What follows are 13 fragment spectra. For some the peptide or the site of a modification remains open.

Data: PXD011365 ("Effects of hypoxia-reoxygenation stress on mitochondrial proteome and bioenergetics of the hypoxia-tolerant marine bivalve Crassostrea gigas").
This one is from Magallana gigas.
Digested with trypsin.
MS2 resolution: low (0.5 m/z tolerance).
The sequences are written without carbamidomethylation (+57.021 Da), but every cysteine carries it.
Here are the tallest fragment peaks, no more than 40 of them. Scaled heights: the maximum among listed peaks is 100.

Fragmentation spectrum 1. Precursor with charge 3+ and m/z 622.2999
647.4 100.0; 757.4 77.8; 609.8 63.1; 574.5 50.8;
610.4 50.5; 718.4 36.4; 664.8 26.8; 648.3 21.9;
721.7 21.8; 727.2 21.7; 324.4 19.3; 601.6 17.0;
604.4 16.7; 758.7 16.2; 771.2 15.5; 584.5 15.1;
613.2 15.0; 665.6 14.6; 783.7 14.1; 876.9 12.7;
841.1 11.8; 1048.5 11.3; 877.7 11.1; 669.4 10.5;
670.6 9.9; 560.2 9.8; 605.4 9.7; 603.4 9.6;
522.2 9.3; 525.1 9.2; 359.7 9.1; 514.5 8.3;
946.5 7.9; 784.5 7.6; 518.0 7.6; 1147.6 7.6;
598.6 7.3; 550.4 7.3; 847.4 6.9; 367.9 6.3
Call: AINPEN(deam)GFFGVAPGTNMK (probable, 85%) or AIN(deam)PENGFFGVAPGTNMK (unlikely, 5%)
Positional isomers that this scan does not fully resolve.
Bonds covered: 7 of 17
Marked peaks, assuming the first:
647.4 100.0 y6; 757.4 77.8 ?; 609.8 63.1 b12²⁺; 574.5 50.8 b11²⁺;
610.4 50.5 ?; 718.4 36.4 y7; 664.8 26.8 ?; 648.3 21.9 y6 13C;
721.7 21.8 ?; 727.2 21.7 ?; 324.4 19.3 y6²⁺; 601.6 17.0 ?;
604.4 16.7 y12-H2O²⁺; 758.7 16.2 ?; 771.2 15.5 ?; 584.5 15.1 ?;
613.2 15.0 y12²⁺; 665.6 14.6 ?; 783.7 14.1 y15²⁺; 876.9 12.7 ?;
841.1 11.8 y16²⁺; 1048.5 11.3 b10; 877.7 11.1 ?; 669.4 10.5 a7;
670.6 9.9 ?; 560.2 9.8 ?; 605.4 9.7 ?; 603.4 9.6 ?;
522.2 9.3 ?; 525.1 9.2 b10²⁺ or b5; 359.7 9.1 y7²⁺; 514.5 8.3 ?;
946.5 7.9 ?; 784.5 7.6 ?; 518.0 7.6 ?; 1147.6 7.6 b11;
598.6 7.3 ?; 550.4 7.3 y5; 847.4 6.9 ?; 367.9 6.3 ?

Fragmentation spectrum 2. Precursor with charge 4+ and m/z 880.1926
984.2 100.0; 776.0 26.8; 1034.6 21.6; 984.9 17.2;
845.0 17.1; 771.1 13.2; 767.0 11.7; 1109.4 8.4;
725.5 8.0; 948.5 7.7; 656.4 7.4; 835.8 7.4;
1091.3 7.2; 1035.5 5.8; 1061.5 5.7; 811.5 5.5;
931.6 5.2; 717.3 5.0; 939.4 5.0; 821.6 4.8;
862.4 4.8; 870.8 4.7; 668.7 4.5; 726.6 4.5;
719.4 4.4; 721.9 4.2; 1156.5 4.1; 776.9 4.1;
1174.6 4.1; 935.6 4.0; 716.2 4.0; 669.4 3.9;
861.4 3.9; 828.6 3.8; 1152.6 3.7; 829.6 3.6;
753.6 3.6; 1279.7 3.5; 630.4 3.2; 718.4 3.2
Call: ANQGHSVEVDGLELTPITDPSEAPEVIHGTYLK with an M+1 precursor (probable, 85%)
Bonds covered: 6 of 32; From protein: 2'-phosphotransferase (CGI_10006248, K1PVL5)
Marked peaks:
984.2 100.0 y18²⁺; 776.0 26.8 b15²⁺; 1034.6 21.6 y19²⁺; 984.9 17.2 ?;
845.0 17.1 ?; 771.1 13.2 y14²⁺ or y21³⁺; 767.0 11.7 b15-H2O²⁺; 1109.4 8.4 ?;
725.5 8.0 ?; 948.5 7.7 ?; 656.4 7.4 ?; 835.8 7.4 ?;
1091.3 7.2 y20²⁺; 1035.5 5.8 ?; 1061.5 5.7 ?; 811.5 5.5 ?;
931.6 5.2 b18²⁺; 717.3 5.0 ?; 939.4 5.0 ?; 821.6 4.8 ?;
862.4 4.8 ?; 870.8 4.7 ?; 668.7 4.5 ?; 726.6 4.5 ?;
719.4 4.4 ?; 721.9 4.2 ?; 1156.5 4.1 y10; 776.9 4.1 ?;
1174.6 4.1 ?; 935.6 4.0 y17²⁺; 716.2 4.0 ?; 669.4 3.9 ?;
861.4 3.9 ?; 828.6 3.8 ?; 1152.6 3.7 ?; 829.6 3.6 ?;
753.6 3.6 ?; 1279.7 3.5 ?; 630.4 3.2 ?; 718.4 3.2 ?

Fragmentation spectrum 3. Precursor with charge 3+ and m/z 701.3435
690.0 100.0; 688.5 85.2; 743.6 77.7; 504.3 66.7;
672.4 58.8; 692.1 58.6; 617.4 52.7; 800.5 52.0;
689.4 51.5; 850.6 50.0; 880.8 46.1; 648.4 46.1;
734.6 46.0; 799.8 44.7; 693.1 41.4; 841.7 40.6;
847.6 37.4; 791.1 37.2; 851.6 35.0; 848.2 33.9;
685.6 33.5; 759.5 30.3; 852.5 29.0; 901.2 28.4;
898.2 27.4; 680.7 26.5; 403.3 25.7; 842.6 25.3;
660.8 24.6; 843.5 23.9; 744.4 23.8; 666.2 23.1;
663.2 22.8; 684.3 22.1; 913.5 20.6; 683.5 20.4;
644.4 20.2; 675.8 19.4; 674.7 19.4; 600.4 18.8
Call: AADLFHQN(deam)GTADTAALTLDR (likely, 80%) or AADLFHQ(deam)NGTADTAALTLDR (unlikely, 10%)
Positional isomers that this scan does not fully resolve.
From protein: Gamma-soluble NSF attachment protein (A0A8W8JUG2)
Marked peaks, assuming the first:
690.0 100.0 ?; 688.5 85.2 y6; 743.6 77.7 b15²⁺; 504.3 66.7 y4;
672.4 58.8 b13²⁺; 692.1 58.6 ?; 617.4 52.7 y5; 800.5 52.0 ?;
689.4 51.5 ?; 850.6 50.0 b17²⁺; 880.8 46.1 ?; 648.4 46.1 ?;
734.6 46.0 ?; 799.8 44.7 b16²⁺; 693.1 41.4 ?; 841.7 40.6 ?;
847.6 37.4 ?; 791.1 37.2 ?; 851.6 35.0 ?; 848.2 33.9 ?;
685.6 33.5 ?; 759.5 30.3 y7; 852.5 29.0 ?; 901.2 28.4 ?;
898.2 27.4 b18-H2O²⁺; 680.7 26.5 ?; 403.3 25.7 y3; 842.6 25.3 ?;
660.8 24.6 y13²⁺; 843.5 23.9 ?; 744.4 23.8 ?; 666.2 23.1 ?;
663.2 22.8 ?; 684.3 22.1 ?; 913.5 20.6 ?; 683.5 20.4 ?;
644.4 20.2 ?; 675.8 19.4 ?; 674.7 19.4 ?; 600.4 18.8 y5-NH3

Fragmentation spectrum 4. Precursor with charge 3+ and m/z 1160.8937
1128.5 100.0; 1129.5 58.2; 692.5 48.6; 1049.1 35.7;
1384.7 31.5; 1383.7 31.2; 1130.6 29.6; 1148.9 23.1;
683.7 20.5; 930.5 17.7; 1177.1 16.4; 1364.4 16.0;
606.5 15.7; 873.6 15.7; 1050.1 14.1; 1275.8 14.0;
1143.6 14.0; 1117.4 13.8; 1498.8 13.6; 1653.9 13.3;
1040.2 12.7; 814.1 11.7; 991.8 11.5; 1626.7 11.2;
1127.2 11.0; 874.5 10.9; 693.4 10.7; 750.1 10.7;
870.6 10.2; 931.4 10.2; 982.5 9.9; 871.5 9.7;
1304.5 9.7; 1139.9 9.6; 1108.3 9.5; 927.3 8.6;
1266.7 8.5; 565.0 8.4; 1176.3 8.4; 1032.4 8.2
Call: LATEQSEEQVLHMEDLQDPGTPTGPPLEYVR with an M+1 precursor (probable, 85%)
Bonds covered: 8 of 30
Marked peaks:
1128.5 100.0 y10; 1129.5 58.2 y10 13C; 692.5 48.6 y13²⁺; 1049.1 35.7 b18²⁺;
1384.7 31.5 y13 13C; 1383.7 31.2 y13; 1130.6 29.6 ?; 1148.9 23.1 ?;
683.7 20.5 b12²⁺; 930.5 17.7 y8; 1177.1 16.4 ?; 1364.4 16.0 ?;
606.5 15.7 ?; 873.6 15.7 y7; 1050.1 14.1 ?; 1275.8 14.0 b23²⁺;
1143.6 14.0 ?; 1117.4 13.8 ?; 1498.8 13.6 y14; 1653.9 13.3 ?;
1040.2 12.7 b18-H2O²⁺; 814.1 11.7 y15²⁺; 991.8 11.5 b17²⁺; 1626.7 11.2 y15;
1127.2 11.0 ?; 874.5 10.9 y7 13C; 693.4 10.7 ?; 750.1 10.7 y14²⁺;
870.6 10.2 y16²⁺; 931.4 10.2 y8 13C; 982.5 9.9 b17-H2O²⁺; 871.5 9.7 ?;
1304.5 9.7 b24²⁺; 1139.9 9.6 ?; 1108.3 9.5 ?; 927.3 8.6 b16²⁺;
1266.7 8.5 b23-H2O²⁺; 565.0 8.4 y10²⁺; 1176.3 8.4 ?; 1032.4 8.2 ?

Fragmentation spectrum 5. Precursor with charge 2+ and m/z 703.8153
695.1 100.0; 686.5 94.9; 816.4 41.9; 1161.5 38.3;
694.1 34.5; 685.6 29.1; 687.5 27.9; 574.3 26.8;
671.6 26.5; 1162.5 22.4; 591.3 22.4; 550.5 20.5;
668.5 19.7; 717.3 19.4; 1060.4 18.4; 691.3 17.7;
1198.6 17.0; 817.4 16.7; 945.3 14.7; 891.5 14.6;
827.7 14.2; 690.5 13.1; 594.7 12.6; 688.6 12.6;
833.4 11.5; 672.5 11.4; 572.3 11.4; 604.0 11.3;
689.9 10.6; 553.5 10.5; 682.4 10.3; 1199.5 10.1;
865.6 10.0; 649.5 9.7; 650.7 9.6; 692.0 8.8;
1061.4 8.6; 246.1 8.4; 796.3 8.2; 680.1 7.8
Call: NMTDEEINN(deam)GLR (likely, 70%) or NMTDEEIN(deam)NGLR (unlikely, 10%)
Positional isomers that this scan does not fully resolve.
Marked peaks, assuming the first:
695.1 100.0 p-H2O²⁺; 686.5 94.9 ?; 816.4 41.9 y7; 1161.5 38.3 y10;
694.1 34.5 ?; 685.6 29.1 ?; 687.5 27.9 ?; 574.3 26.8 y5;
671.6 26.5 ?; 1162.5 22.4 y10 13C; 591.3 22.4 b5; 550.5 20.5 ?;
668.5 19.7 ?; 717.3 19.4 ?; 1060.4 18.4 y9; 691.3 17.7 ?;
1198.6 17.0 ?; 817.4 16.7 y7 13C; 945.3 14.7 y8; 891.5 14.6 ?;
827.7 14.2 ?; 690.5 13.1 ?; 594.7 12.6 ?; 688.6 12.6 ?;
833.4 11.5 b7; 672.5 11.4 ?; 572.3 11.4 ?; 604.0 11.3 ?;
689.9 10.6 ?; 553.5 10.5 ?; 682.4 10.3 ?; 1199.5 10.1 ?;
865.6 10.0 ?; 649.5 9.7 ?; 650.7 9.6 ?; 692.0 8.8 ?;
1061.4 8.6 y9 13C; 246.1 8.4 b2; 796.3 8.2 ?; 680.1 7.8 ?

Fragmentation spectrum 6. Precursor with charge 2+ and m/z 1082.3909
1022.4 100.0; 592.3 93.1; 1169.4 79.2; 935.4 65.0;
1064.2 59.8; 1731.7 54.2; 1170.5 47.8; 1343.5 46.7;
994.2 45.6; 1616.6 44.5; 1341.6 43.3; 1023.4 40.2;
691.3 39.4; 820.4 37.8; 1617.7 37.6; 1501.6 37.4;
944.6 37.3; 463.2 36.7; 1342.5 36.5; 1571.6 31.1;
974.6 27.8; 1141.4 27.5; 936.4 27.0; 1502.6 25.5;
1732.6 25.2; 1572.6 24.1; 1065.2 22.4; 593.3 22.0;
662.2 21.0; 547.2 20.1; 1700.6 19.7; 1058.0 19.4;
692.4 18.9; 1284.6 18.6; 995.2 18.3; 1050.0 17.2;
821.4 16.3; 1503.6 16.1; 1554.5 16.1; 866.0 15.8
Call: CDGVDDCGDFSDEVECAGR with an M+1 precursor (confident, 99%)
Bonds covered: 13 of 18
Marked peaks:
1022.4 100.0 y9; 592.3 93.1 y5; 1169.4 79.2 y10; 935.4 65.0 y8;
1064.2 59.8 ?; 1731.7 54.2 y15; 1170.5 47.8 y10 13C; 1343.5 46.7 b12;
994.2 45.6 b9; 1616.6 44.5 y14; 1341.6 43.3 y12; 1023.4 40.2 y9 13C;
691.3 39.4 y6; 820.4 37.8 y7; 1617.7 37.6 y14 13C; 1501.6 37.4 y13;
944.6 37.3 y17²⁺; 463.2 36.7 y4; 1342.5 36.5 y12 13C; 1571.6 31.1 b14;
974.6 27.8 ?; 1141.4 27.5 b10; 936.4 27.0 y8 13C; 1502.6 25.5 y13 13C;
1732.6 25.2 y15 13C; 1572.6 24.1 b14 13C; 1065.2 22.4 ?; 593.3 22.0 y5 13C;
662.2 21.0 b6; 547.2 20.1 b5; 1700.6 19.7 b15; 1058.0 19.4 ?;
692.4 18.9 y6 13C; 1284.6 18.6 y11; 995.2 18.3 b9 13C; 1050.0 17.2 ?;
821.4 16.3 y7 13C; 1503.6 16.1 ?; 1554.5 16.1 b14-NH3; 866.0 15.8 ?

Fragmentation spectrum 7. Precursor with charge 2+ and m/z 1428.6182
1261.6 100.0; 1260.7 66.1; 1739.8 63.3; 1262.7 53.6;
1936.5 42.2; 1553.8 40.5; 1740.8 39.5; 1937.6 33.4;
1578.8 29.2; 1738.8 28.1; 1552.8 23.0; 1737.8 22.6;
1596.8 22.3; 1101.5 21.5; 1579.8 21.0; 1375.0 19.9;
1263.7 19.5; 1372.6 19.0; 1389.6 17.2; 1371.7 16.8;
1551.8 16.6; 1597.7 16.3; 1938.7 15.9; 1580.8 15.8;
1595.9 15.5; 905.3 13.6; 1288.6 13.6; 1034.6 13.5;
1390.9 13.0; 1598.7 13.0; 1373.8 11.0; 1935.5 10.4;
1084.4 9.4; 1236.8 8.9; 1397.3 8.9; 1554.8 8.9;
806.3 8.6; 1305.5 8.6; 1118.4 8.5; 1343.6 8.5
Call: TANVCESCPVGEYQ(deam)PEDLQEECIK (possible, 45%) or TAN(deam)VCESCPVGEYQPEDLQEECIK (unlikely, 30%) or TANVCESCPVGEYQPEDLQEECIK with an M+1 precursor (unlikely, 10%)
A deamidated peptide is hard to tell from a heavier isotope of the unmodified one.
Marked peaks, assuming the first:
1261.6 100.0 ?; 1260.7 66.1 y10; 1739.8 63.3 ?; 1262.7 53.6 ?;
1936.5 42.2 ?; 1553.8 40.5 ?; 1740.8 39.5 ?; 1937.6 33.4 ?;
1578.8 29.2 b14-H2O; 1738.8 28.1 y14; 1552.8 23.0 y12; 1737.8 22.6 ?;
1596.8 22.3 b14; 1101.5 21.5 b10-NH3; 1579.8 21.0 b14-H2O 13C; 1375.0 19.9 ?;
1263.7 19.5 ?; 1372.6 19.0 y11-NH3; 1389.6 17.2 y11; 1371.7 16.8 y11-H2O;
1551.8 16.6 ?; 1597.7 16.3 b14 13C; 1938.7 15.9 ?; 1580.8 15.8 ?;
1595.9 15.5 ?; 905.3 13.6 b8-NH3; 1288.6 13.6 ?; 1034.6 13.5 y8;
1390.9 13.0 ?; 1598.7 13.0 ?; 1373.8 11.0 y11-NH3 13C; 1935.5 10.4 ?;
1084.4 9.4 ?; 1236.8 8.9 ?; 1397.3 8.9 ?; 1554.8 8.9 ?;
806.3 8.6 y6; 1305.5 8.6 ?; 1118.4 8.5 b10; 1343.6 8.5 ?

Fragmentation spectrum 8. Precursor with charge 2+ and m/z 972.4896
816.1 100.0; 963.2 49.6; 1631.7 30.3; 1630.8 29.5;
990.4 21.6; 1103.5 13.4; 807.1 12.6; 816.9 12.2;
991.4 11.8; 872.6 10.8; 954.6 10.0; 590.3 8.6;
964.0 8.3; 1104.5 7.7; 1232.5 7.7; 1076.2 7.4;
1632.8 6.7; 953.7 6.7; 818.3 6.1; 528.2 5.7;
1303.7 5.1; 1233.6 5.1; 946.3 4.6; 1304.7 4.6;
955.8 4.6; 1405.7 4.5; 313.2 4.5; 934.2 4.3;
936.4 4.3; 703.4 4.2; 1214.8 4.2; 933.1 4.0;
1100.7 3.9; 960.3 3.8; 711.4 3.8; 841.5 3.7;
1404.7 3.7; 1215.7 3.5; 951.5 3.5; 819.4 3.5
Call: QAIPETAELGDDISQLSR with an M+1 precursor (confident, 99%)
Bonds covered: 10 of 17; From protein: Phospholipid-transporting ATPase (A0A8W8I593)
Marked peaks:
816.1 100.0 y15²⁺; 963.2 49.6 p-H2O²⁺; 1631.7 30.3 y15 13C; 1630.8 29.5 y15;
990.4 21.6 y9; 1103.5 13.4 y10; 807.1 12.6 y15-H2O²⁺; 816.9 12.2 ?;
991.4 11.8 y9 13C; 872.6 10.8 y16²⁺; 954.6 10.0 ?; 590.3 8.6 y5;
964.0 8.3 ?; 1104.5 7.7 y10 13C; 1232.5 7.7 y11; 1076.2 7.4 ?;
1632.8 6.7 ?; 953.7 6.7 b9; 818.3 6.1 y7; 528.2 5.7 ?;
1303.7 5.1 y12; 1233.6 5.1 y11 13C; 946.3 4.6 ?; 1304.7 4.6 y12 13C;
955.8 4.6 ?; 1405.7 4.5 ?; 313.2 4.5 b3; 934.2 4.3 ?;
936.4 4.3 b9-NH3; 703.4 4.2 y6; 1214.8 4.2 ?; 933.1 4.0 ?;
1100.7 3.9 ?; 960.3 3.8 ?; 711.4 3.8 b7; 841.5 3.7 ?;
1404.7 3.7 y13; 1215.7 3.5 ?; 951.5 3.5 ?; 819.4 3.5 y7 13C

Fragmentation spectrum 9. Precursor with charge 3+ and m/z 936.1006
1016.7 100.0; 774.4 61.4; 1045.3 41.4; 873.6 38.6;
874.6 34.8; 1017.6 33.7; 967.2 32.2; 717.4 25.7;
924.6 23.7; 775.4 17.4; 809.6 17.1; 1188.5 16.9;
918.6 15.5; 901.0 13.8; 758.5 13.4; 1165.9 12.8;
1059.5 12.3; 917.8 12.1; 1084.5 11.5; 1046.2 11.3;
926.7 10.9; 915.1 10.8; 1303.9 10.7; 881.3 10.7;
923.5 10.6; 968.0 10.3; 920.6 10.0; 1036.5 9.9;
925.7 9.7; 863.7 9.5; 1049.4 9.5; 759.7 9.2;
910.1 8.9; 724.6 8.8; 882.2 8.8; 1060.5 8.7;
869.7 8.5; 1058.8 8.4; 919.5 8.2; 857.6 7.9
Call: SPHRPN(deam)DDPNVFAAVEWVGPNSDER (likely, 75%) or SPHRPNDDPN(deam)VFAAVEWVGPNSDER (unlikely, 10%)
Marked peaks, assuming the first:
1016.7 100.0 ?; 774.4 61.4 y7; 1045.3 41.4 b19²⁺; 873.6 38.6 y8;
874.6 34.8 ?; 1017.6 33.7 ?; 967.2 32.2 b17²⁺; 717.4 25.7 y6;
924.6 23.7 ?; 775.4 17.4 y7 13C; 809.6 17.1 ?; 1188.5 16.9 y10;
918.6 15.5 ?; 901.0 13.8 ?; 758.5 13.4 ?; 1165.9 12.8 ?;
1059.5 12.3 y9; 917.8 12.1 ?; 1084.5 11.5 ?; 1046.2 11.3 ?;
926.7 10.9 ?; 915.1 10.8 ?; 1303.9 10.7 ?; 881.3 10.7 ?;
923.5 10.6 ?; 968.0 10.3 ?; 920.6 10.0 b8; 1036.5 9.9 ?;
925.7 9.7 ?; 863.7 9.5 ?; 1049.4 9.5 ?; 759.7 9.2 ?;
910.1 8.9 ?; 724.6 8.8 ?; 882.2 8.8 ?; 1060.5 8.7 y9 13C;
869.7 8.5 ?; 1058.8 8.4 ?; 919.5 8.2 ?; 857.6 7.9 ?

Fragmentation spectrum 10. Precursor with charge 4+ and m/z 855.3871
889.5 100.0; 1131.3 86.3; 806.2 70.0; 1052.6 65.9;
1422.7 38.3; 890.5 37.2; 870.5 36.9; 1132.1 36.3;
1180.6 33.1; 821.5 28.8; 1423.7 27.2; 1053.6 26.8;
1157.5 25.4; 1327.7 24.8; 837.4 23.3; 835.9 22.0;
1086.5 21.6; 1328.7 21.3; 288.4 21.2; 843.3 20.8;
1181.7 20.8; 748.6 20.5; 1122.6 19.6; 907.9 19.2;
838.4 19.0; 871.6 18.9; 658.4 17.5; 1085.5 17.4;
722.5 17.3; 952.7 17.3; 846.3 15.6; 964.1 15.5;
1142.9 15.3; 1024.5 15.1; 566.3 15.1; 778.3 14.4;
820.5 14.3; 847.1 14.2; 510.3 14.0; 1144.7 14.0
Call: SSWVMTCAYAPSGSYVACGGLDNICSIYSLK with an M+1 precursor (possible, 60%)
Marked peaks:
889.5 100.0 ?; 1131.3 86.3 y21²⁺; 806.2 70.0 ?; 1052.6 65.9 ?;
1422.7 38.3 y13-NH3; 890.5 37.2 ?; 870.5 36.9 y7; 1132.1 36.3 ?;
1180.6 33.1 ?; 821.5 28.8 ?; 1423.7 27.2 y13-NH3 13C; 1053.6 26.8 ?;
1157.5 25.4 b10; 1327.7 24.8 ?; 837.4 23.3 ?; 835.9 22.0 y15²⁺;
1086.5 21.6 b9; 1328.7 21.3 ?; 288.4 21.2 ?; 843.3 20.8 ?;
1181.7 20.8 ?; 748.6 20.5 ?; 1122.6 19.6 ?; 907.9 19.2 ?;
838.4 19.0 ?; 871.6 18.9 y7 13C; 658.4 17.5 ?; 1085.5 17.4 ?;
722.5 17.3 ?; 952.7 17.3 ?; 846.3 15.6 ?; 964.1 15.5 ?;
1142.9 15.3 ?; 1024.5 15.1 ?; 566.3 15.1 ?; 778.3 14.4 ?;
820.5 14.3 ?; 847.1 14.2 ?; 510.3 14.0 y4; 1144.7 14.0 ?

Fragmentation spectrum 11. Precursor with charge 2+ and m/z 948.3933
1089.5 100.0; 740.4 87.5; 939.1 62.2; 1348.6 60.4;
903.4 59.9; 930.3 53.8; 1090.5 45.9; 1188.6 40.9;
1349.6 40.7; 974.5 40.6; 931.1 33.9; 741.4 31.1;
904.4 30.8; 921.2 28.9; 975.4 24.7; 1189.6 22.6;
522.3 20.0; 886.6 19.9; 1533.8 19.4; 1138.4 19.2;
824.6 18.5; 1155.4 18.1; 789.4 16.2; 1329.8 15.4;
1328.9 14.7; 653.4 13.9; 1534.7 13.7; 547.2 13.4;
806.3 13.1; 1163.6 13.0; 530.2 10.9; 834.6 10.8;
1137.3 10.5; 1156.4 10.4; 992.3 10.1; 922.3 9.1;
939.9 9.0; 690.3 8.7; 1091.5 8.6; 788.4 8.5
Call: CSNGQCVDAYSMDLFK with an M+1 precursor (confident, 99%)
Bonds covered: 10 of 15
Marked peaks:
1089.5 100.0 y9; 740.4 87.5 y6; 939.1 62.2 p-H2O²⁺; 1348.6 60.4 y11;
903.4 59.9 y7; 930.3 53.8 ?; 1090.5 45.9 y9 13C; 1188.6 40.9 y10;
1349.6 40.7 y11 13C; 974.5 40.6 y8; 931.1 33.9 ?; 741.4 31.1 y6 13C;
904.4 30.8 y7 13C; 921.2 28.9 b8; 975.4 24.7 y8 13C; 1189.6 22.6 y10 13C;
522.3 20.0 y4; 886.6 19.9 ?; 1533.8 19.4 y13; 1138.4 19.2 b10-NH3;
824.6 18.5 y14²⁺; 1155.4 18.1 b10; 789.4 16.2 b7-NH3; 1329.8 15.4 ?;
1328.9 14.7 ?; 653.4 13.9 y5; 1534.7 13.7 y13 13C; 547.2 13.4 b5;
806.3 13.1 b7; 1163.6 13.0 ?; 530.2 10.9 b5-NH3; 834.6 10.8 ?;
1137.3 10.5 b10-H2O; 1156.4 10.4 b10 13C; 992.3 10.1 b9; 922.3 9.1 b8 13C;
939.9 9.0 ?; 690.3 8.7 b6-NH3; 1091.5 8.6 ?; 788.4 8.5 b7-H2O

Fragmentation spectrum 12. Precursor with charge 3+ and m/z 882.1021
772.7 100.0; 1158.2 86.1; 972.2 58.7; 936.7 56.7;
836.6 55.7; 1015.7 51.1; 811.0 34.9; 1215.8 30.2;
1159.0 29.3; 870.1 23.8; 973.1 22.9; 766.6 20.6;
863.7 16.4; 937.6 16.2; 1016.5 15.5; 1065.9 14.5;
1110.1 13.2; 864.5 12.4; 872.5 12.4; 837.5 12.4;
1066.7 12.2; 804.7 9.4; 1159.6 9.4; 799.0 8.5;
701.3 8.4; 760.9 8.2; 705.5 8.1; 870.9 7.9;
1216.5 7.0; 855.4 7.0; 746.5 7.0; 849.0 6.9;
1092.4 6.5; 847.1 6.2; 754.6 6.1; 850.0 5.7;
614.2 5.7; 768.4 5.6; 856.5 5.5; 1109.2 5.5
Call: VNDPSTSATVPVDDVITADGWEAKR with an M+1 precursor (probable, 90%)
Bonds covered: 9 of 24
Marked peaks:
772.7 100.0 y22³⁺; 1158.2 86.1 y22²⁺; 972.2 58.7 y18²⁺; 936.7 56.7 y17²⁺;
836.6 55.7 y15²⁺; 1015.7 51.1 y19²⁺; 811.0 34.9 y23³⁺; 1215.8 30.2 y23²⁺;
1159.0 29.3 ?; 870.1 23.8 ?; 973.1 22.9 ?; 766.6 20.6 ?;
863.7 16.4 ?; 937.6 16.2 ?; 1016.5 15.5 ?; 1065.9 14.5 y20²⁺;
1110.1 13.2 ?; 864.5 12.4 ?; 872.5 12.4 ?; 837.5 12.4 ?;
1066.7 12.2 ?; 804.7 9.4 ?; 1159.6 9.4 ?; 799.0 8.5 ?;
701.3 8.4 b7; 760.9 8.2 ?; 705.5 8.1 ?; 870.9 7.9 ?;
1216.5 7.0 ?; 855.4 7.0 b9-H2O; 746.5 7.0 y6; 849.0 6.9 y24³⁺;
1092.4 6.5 ?; 847.1 6.2 ?; 754.6 6.1 ?; 850.0 5.7 ?;
614.2 5.7 b6; 768.4 5.6 ?; 856.5 5.5 ?; 1109.2 5.5 ?

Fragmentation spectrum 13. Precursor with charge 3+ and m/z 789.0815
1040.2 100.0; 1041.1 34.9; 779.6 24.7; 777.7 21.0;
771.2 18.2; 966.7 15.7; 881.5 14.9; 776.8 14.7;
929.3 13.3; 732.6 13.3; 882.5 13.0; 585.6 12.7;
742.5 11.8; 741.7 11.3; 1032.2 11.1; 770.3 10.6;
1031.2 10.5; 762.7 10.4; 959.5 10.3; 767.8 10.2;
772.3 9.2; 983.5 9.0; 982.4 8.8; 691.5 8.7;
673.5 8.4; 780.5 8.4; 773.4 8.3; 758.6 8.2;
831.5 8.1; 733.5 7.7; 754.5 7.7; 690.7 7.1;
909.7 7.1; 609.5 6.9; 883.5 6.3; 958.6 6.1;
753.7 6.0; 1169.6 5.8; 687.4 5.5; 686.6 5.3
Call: WVFNTEAHPLPIQGANTVIEK with an M+1 precursor (likely, 75%) or WVFN(deam)TEAHPLPIQGANTVIEK (unlikely, 15%)
A deamidated peptide is hard to tell from a heavier isotope of the unmodified one.
Marked peaks, assuming the first:
1040.2 100.0 y19²⁺; 1041.1 34.9 ?; 779.6 24.7 ?; 777.7 21.0 ?;
771.2 18.2 ?; 966.7 15.7 y18²⁺; 881.5 14.9 ?; 776.8 14.7 ?;
929.3 13.3 ?; 732.6 13.3 ?; 882.5 13.0 ?; 585.6 12.7 y11²⁺;
742.5 11.8 ?; 741.7 11.3 ?; 1032.2 11.1 ?; 770.3 10.6 ?;
1031.2 10.5 y19-H2O²⁺; 762.7 10.4 ?; 959.5 10.3 y9; 767.8 10.2 b13²⁺;
772.3 9.2 ?; 983.5 9.0 ?; 982.4 8.8 ?; 691.5 8.7 ?;
673.5 8.4 ?; 780.5 8.4 ?; 773.4 8.3 ?; 758.6 8.2 ?;
831.5 8.1 y8 or b15²⁺; 733.5 7.7 ?; 754.5 7.7 ?; 690.7 7.1 y13²⁺;
909.7 7.1 y17²⁺; 609.5 6.9 ?; 883.5 6.3 ?; 958.6 6.1 ?;
753.7 6.0 ?; 1169.6 5.8 y11; 687.4 5.5 ?; 686.6 5.3 ?